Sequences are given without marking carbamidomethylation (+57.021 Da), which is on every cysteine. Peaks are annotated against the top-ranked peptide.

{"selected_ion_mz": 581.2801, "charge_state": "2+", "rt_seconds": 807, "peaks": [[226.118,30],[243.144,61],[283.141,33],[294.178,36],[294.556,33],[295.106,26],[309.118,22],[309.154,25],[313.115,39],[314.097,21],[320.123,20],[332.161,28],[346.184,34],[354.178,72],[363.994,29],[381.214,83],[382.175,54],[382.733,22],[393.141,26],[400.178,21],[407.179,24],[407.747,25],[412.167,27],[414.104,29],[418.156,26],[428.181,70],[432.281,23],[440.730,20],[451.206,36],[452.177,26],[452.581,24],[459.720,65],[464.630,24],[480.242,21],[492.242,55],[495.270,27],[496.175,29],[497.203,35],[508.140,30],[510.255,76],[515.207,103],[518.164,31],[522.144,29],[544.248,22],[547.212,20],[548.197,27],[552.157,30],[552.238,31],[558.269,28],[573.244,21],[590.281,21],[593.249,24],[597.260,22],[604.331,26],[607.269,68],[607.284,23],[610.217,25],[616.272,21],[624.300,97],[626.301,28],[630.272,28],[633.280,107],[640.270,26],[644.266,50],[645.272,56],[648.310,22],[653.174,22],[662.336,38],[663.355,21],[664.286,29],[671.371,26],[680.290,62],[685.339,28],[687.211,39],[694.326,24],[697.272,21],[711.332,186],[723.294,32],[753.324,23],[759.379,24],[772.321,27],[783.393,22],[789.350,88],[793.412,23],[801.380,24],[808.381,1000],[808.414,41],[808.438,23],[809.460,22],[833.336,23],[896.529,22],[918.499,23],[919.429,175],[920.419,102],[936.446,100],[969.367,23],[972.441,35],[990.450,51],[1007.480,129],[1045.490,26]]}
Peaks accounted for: 294.18: y2 +FK, 381.21: y3 +S, 510.26: y4 +E, 624.30: y5 +N, 711.33: y6 +S, 808.38: y7 +P, 936.45: y8 +Q, 1007.48: y9 +A, 226.12: b3 +GPA, 354.18: b4 +Q, 492.24: y4-H2O, 607.27: y5-NH3, 459.72: y8-H2O++, 990.45: y9-NH3, 418.16: internal-SNES, 428.18: internal-PSNE, 515.21: internal-PSNES
Call: GPAQPSNESFK (99%)
PTMs: none
Elemental formula: C50H76N14O18
Calculated mass: 1160.5462 Da
Explained intensity: 45%
Bonds covered: 8 of 10
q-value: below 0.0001
Precursor neutral mass: 1160.546 Da
Residues whose order the peaks leave open: G1-P2, F10-K11

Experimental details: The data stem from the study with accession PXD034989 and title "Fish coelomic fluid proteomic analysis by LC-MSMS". Proteolytic enzyme: trypsin. MS instrument: timsTOF Pro.